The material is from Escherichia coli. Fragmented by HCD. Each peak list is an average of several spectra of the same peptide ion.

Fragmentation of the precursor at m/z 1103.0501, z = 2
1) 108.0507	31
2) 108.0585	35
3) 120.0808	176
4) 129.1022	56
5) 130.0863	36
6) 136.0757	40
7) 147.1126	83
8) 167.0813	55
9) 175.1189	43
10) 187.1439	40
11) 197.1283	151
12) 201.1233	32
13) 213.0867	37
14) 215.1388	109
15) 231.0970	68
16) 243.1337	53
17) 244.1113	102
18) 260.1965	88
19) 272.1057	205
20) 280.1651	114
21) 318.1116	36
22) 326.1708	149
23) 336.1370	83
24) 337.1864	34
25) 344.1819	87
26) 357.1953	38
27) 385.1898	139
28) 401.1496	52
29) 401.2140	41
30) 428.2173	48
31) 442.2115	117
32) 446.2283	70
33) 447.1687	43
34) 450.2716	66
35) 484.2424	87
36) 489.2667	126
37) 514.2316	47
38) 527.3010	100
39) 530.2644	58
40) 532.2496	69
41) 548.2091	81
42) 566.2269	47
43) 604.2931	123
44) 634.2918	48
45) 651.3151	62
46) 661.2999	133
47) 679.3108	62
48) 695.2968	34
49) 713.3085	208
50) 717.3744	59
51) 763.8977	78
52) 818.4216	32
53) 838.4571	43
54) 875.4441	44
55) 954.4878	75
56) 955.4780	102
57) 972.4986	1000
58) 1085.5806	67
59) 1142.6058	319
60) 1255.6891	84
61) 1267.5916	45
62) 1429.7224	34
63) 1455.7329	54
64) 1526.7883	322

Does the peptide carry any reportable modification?
Yes, it carries propionamide on C8.

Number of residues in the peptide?
It contains 20 residues.

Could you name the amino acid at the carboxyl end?
Lysine (K).

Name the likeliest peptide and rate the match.
LTEMGFPC[Propionamide]IGLPGTIDNDIK [confident]

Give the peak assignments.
[(147.1126, "y1+"), (260.1965, "y2+"), (489.2667, "y4+"), (604.2931, "y5+"), (717.3744, "y6+"), (818.4216, "y7+"), (875.4441, "y8+"), (972.4986, "y9+"), (1085.5806, "y10+"), (1142.6058, "y11+"), (1255.6891, "y12+"), (1429.7224, "y13+"), (1526.7883, "y14+"), (763.8977, "y14++"), (215.1388, "b2+"), (344.1819, "b3+"), (679.3108, "b6+"), (129.1022, "y1-H2O+"), (130.0863, "y1-NH3+"), (954.4878, "y9-H2O+"), (955.4780, "y9-NH3+"), (197.1283, "b2-H2O+"), (326.1708, "b3-H2O+"), (514.2316, "b5-H2O+"), (661.2999, "b6-H2O+"), (187.1439, "a2+"), (651.3151, "a6+"), (213.0867, "int TE-H2O"), (231.0970, "int TE"), (244.1113, "int PC[Propionamide]-CO"), (272.1057, "int PC[Propionamide]"), (318.1116, "int EMG"), (336.1370, "int MGF"), (385.1898, "int PC[Propionamide]I"), (442.2115, "int PC[Propionamide]IG"), (484.2424, "int PGTID"), (120.0808, "immonium F")]